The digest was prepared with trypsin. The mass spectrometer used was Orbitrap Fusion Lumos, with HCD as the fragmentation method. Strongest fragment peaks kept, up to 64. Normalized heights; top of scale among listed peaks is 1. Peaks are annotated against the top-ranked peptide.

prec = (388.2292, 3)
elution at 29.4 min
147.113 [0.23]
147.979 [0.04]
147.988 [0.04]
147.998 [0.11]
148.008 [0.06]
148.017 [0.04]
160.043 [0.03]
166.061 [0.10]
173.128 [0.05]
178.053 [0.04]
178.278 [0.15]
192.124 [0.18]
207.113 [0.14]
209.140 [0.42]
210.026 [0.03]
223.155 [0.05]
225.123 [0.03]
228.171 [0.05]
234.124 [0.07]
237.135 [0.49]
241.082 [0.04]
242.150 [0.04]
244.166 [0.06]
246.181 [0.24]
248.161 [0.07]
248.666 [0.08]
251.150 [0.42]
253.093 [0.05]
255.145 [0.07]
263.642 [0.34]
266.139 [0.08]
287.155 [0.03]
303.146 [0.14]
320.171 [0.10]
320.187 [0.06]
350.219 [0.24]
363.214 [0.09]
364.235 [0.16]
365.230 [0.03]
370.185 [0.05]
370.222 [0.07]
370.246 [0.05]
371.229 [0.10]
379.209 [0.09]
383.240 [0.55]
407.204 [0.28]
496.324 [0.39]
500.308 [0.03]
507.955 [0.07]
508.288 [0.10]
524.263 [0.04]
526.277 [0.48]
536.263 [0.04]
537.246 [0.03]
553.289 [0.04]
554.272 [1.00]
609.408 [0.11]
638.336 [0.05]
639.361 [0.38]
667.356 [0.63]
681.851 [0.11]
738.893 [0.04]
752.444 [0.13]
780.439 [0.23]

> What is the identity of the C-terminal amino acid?
Lysine, K.

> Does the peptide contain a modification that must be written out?
None.

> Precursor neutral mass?
1161.666 Da, obtained as 3 × (m/z − 1.00728).

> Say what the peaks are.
{"147.113": "y1", "192.124": "y3++", "209.140": "internal HV-CO", "223.155": "internal IH-CO", "228.171": "y2-H2O", "237.135": "internal HV", "246.181": "y2", "248.666": "y4++", "251.150": "internal IH", "303.146": "b2-NH3", "320.171": "b2", "350.219": "internal IHV", "364.235": "internal LIH", "365.230": "y3-H2O", "379.209": "a3", "383.240": "y3", "407.204": "b3", "496.324": "y4", "500.308": "y8++", "526.277": "a4", "536.263": "b4-H2O", "537.246": "b4-NH3", "554.272": "b4", "609.408": "y5", "639.361": "a5", "667.356": "b5", "752.444": "a6", "780.439": "b6"}

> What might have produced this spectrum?
YRSFLIHVK
Confidence: secure
Could also be: none found

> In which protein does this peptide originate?
Dual E2 ubiquitin-conjugating enzyme/E3 ubiquitin-protein ligase BIRC6 (BIRC6, Q9NR09, Homo sapiens), residues 1217 to 1225 (shared; other genes: 1).